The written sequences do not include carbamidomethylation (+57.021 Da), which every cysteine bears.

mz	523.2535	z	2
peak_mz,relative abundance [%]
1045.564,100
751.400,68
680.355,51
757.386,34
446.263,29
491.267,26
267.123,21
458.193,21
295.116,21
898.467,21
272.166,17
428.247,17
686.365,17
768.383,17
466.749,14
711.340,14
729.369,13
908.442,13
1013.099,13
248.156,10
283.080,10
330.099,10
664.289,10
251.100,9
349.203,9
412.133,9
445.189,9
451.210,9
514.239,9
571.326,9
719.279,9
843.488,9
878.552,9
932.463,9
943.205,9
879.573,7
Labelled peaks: 248.156 [y2+] | 349.203 [y3+] | 446.263 [y4+] | 680.355 [y6+] | 751.400 [y7+] | 898.467 [y8+] | 295.116 [b2+] | 428.247 [y4-H2O+] | 514.239 [prec-H2O++]
Hits:
* M(ox)FASFPTTK (99%)
Modifications: oxidation on M1 | Calculated mass: 1044.4950 Da | Bond coverage: 6 of 8 | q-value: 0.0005 | Observed mass: 1044.492 Da | Order taken from the database: S4-F5, T8-K9

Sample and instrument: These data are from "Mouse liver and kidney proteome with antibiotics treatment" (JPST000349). Origin (species): Mus musculus. Digestion enzyme: trypsin. Note that the instrument was TripleTOF 5600.